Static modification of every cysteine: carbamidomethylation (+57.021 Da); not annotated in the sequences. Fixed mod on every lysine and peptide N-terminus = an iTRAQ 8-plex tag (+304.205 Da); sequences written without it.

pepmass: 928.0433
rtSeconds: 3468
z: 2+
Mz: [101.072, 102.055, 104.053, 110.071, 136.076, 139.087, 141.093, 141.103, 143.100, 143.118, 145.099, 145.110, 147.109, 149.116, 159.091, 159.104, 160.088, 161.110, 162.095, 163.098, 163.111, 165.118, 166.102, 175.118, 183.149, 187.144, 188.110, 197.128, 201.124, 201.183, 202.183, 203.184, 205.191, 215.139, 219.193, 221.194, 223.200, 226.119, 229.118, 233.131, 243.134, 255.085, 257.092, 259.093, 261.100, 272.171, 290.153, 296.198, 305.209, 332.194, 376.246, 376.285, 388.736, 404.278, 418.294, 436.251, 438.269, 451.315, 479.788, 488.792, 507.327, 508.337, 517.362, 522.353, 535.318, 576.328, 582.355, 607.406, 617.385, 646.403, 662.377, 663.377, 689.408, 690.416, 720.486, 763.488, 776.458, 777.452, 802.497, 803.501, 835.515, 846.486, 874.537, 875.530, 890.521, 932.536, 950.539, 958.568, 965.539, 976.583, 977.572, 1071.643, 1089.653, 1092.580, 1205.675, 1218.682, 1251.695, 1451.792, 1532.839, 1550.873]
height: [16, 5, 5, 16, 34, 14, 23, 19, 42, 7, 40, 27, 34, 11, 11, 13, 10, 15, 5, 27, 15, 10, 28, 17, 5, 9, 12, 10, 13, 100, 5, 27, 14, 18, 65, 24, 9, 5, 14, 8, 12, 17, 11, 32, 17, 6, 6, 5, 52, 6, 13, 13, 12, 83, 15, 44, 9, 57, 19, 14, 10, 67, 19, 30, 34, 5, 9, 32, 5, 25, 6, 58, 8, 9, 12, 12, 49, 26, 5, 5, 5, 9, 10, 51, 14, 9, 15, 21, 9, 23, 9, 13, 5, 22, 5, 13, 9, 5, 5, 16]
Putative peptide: VLEMISDLQAK
Certainty: long shot
Next best: VIEMLSDLQAK - long shot; VLEMLSDLQAK - long shot
Measured neutral mass: 1854.072 Da
Matched peaks (top candidate):
404.278 → b1
451.315 → y1
305.209 → cleaved tag
522.353 → y2
777.452 → b4
646.403 → b3
1092.580 → b7
517.362 → b2
101.072 → imm. Q
890.521 → b5
376.285 → a1
763.488 → y4
977.572 → b6
965.539 → y6
102.055 → imm. E
1451.792 → y10
104.053 → imm. M
1205.675 → b8

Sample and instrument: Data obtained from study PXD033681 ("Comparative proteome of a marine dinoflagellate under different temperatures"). Species sampled: Prorocentrum donghaiense. The study asks how temperature changes the proteome of the marine dinoflagellate Prorocentrum donghaiense. Cultures were acclimated semi-continuously at 19, 22, 25 and 28 °C, and two biological replicates per temperature were combined in one iTRAQ 8-plex set that was fractionated before LC-MS/MS. Sample details: material: cells; medium: K medium in filtered seawater (30 psu); itraq mix: 19, 22, 25 and 28 °C, two biological replicates each. Peptides were generated by digestion with trypsin. These are HCD spectra acquired on Q Exactive.